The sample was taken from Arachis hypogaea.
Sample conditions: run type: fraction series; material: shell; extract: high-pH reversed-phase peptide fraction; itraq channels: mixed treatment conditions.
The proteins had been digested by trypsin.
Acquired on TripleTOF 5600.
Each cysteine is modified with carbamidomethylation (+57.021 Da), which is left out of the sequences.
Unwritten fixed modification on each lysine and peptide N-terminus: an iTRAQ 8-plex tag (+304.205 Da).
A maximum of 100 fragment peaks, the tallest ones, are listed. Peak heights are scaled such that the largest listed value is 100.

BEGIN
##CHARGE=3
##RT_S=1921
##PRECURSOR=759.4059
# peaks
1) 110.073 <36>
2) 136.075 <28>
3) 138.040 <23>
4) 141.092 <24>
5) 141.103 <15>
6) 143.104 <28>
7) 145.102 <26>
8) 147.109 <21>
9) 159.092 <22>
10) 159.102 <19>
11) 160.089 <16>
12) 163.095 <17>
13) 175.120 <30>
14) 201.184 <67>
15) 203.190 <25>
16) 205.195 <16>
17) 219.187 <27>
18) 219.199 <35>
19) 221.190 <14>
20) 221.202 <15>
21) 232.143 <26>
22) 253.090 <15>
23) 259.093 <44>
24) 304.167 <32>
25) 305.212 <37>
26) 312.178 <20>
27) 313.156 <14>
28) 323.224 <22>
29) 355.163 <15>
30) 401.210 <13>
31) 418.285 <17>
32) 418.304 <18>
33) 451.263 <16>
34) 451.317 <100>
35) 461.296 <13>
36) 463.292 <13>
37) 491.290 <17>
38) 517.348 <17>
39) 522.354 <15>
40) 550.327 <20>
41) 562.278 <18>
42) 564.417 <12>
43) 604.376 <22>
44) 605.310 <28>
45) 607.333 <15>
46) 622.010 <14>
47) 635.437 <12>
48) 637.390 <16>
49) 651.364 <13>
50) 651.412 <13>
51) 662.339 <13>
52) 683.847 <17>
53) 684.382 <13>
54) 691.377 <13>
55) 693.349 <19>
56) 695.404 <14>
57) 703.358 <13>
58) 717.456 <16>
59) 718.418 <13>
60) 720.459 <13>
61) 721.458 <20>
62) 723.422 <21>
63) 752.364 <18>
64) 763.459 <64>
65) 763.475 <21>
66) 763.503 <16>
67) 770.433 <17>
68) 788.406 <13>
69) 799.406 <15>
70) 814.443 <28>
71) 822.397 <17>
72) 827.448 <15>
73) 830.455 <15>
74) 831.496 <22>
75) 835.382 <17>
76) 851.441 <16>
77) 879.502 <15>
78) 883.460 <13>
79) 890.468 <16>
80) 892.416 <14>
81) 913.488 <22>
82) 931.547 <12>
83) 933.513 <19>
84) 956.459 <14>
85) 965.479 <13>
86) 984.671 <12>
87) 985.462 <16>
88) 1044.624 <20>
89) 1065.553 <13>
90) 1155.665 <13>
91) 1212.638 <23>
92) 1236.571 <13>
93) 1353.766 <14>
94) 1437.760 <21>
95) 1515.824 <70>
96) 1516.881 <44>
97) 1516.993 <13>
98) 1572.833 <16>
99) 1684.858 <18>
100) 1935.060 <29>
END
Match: WILHDWNDEQALK
Chance of being right: 0.90
Modified residues: only the fixed ones; Calculated mass: 2275.2211 Da; Mass error: -11.1 ppm; Explained intensity: 15%; Backbone bonds with an ion: 6 of 12; Organism: Arachis hypogaea; Residues whose order the peaks leave open: H4-E9, A11-L12
Assignments: 110.073 -> imm. H | 159.092 -> imm. W | 305.212 -> cleaved tag | 451.317 -> y1 | 463.292 -> a1 | 491.290 -> b1 | 604.376 -> b2 | 635.437 -> y3 | 683.847 -> b8-H2O^2 | 717.456 -> b3 | 763.503 -> y4